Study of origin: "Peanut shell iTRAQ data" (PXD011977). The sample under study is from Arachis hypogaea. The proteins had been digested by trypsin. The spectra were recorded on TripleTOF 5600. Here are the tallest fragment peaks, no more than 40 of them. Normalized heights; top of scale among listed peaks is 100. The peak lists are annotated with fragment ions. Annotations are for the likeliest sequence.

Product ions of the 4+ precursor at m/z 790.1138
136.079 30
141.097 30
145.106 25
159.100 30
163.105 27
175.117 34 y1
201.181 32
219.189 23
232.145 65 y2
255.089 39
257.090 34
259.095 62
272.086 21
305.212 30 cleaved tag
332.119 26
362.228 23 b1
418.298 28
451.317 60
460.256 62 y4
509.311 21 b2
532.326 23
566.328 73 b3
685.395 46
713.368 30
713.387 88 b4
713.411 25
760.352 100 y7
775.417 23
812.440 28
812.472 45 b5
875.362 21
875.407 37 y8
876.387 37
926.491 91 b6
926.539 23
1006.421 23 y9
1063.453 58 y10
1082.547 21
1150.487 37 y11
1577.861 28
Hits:
1) [+304.2054]-GFGFVNFSSDESASSALSGMDGQDLN[+0.9840]GR	90%
Mods: an iTRAQ 8-plex tag on the N-terminus and deamidation on N26 | Elemental formula: C126[13C]7H201N36[15N]O50S | Monoisotopic mass: 3156.4249 Da | Precursor mass error: +0.4 ppm | Intensity explained: 51% | Cleavages seen: 14 of 27 | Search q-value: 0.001